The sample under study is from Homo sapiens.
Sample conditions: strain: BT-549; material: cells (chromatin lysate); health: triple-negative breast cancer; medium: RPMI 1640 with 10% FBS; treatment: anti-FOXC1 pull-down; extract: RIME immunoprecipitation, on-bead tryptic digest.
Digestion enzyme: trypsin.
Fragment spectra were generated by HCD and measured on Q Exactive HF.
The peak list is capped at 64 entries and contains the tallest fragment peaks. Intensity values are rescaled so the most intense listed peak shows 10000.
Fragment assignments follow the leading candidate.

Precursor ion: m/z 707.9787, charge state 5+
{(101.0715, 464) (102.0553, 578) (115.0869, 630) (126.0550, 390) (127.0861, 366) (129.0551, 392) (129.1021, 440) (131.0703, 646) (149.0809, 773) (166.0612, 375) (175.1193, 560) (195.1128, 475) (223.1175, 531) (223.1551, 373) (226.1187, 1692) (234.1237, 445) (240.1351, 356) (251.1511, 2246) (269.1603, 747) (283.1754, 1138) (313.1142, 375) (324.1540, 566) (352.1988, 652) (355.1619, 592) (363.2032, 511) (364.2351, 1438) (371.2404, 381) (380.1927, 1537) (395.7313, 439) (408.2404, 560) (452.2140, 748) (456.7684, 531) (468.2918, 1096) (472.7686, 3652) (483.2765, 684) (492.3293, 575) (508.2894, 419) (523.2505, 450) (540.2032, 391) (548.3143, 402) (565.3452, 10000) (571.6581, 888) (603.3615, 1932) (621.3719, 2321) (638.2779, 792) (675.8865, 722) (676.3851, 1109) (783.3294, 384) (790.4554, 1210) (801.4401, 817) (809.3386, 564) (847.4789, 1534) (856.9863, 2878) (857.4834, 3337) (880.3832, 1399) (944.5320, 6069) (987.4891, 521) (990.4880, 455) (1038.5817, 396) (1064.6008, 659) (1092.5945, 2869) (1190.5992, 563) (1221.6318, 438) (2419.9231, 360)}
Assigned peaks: [(175.1193, "y1 +R"), (371.2404, "y3 +PV"), (468.2918, "y4 +P"), (565.3452, "y5 +P"), (283.1754, "y5^2+"), (790.4554, "y7 +PQ"), (395.7313, "y7^2+"), (847.4789, "y8 +G"), (944.5320, "y9 +P"), (472.7686, "y9^2+"), (508.2894, "y10^2+ +A"), (251.1511, "b2 +LH"), (364.2351, "b3 +L"), (492.3293, "b4 +K"), (621.3719, "b5 +E"), (408.2404, "b7^2+ +PP"), (456.7684, "b8^2+ +P"), (675.8865, "b12^2+"), (483.2765, "b13^3+ +P"), (856.9863, "b16^2+ +PPA"), (571.6581, "b16^3+"), (548.3143, "y5-NH3"), (987.4891, "y20-H2O^2+"), (603.3615, "b5-H2O"), (223.1551, "a2"), (195.1128, "int PP"), (226.1187, "int QP"), (324.1540, "int EPP"), (355.1619, "int PEQ"), (363.2032, "int PPPA"), (380.1927, "int PGPQ"), (452.2140, "int PPEQ"), (523.2505, "int PPEQA"), (638.2779, "int PPEQAD"), (101.0715, "imm Q"), (102.0553, "imm E"), (676.3851, "b12^2+ M+1"), (857.4834, "b16^2+ M+1")]
Peptide call: LHLKEPPPPGRQPPPAPPEQADGNAPGPQPPPVR (prob. 0.99)
Chemical formula: C159H247N47O45
Monoisotopic mass: 3534.8484 Da
Precursor error: +2.5 ppm
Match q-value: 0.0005
Protein: Forkhead box protein C1 (FOXC1, Q12948)
Species: Homo sapiens